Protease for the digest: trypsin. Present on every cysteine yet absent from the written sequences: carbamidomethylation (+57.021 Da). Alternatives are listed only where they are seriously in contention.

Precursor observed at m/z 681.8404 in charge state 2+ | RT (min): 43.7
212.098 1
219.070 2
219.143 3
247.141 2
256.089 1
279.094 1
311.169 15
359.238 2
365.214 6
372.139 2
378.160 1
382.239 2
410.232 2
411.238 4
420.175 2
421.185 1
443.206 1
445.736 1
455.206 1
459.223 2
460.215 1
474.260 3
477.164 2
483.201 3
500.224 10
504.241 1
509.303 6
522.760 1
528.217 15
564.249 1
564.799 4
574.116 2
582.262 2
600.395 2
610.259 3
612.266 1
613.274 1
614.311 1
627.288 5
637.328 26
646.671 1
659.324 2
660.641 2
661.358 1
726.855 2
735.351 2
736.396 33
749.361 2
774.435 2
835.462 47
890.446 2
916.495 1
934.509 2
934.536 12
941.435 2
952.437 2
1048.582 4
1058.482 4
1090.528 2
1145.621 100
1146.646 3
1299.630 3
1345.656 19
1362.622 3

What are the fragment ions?
y3 +LAR (359.238); y4 +D (474.260); y5 +Y (637.328); y6 +V (736.396); y7 +V (835.462); y8 +V (934.536); y9 +N (1048.582); y10 +P (1145.621); b5 (528.217); b6 +V (627.288); y10-17^2 (564.799); b6-17 (610.259); a5 (500.224); internal YD (279.094); internal PNV (311.169); internal PNVVV (509.303)

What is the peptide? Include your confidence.
GCPNVVVYDLAR
Est. probability: 99%
Next best: none close

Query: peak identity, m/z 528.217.
Peak at m/z 528.217, assigned b5: the first 5 residues (GCPNV), charge 1+.

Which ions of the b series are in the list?
b5 and b6.

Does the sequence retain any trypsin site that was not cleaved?
No, none.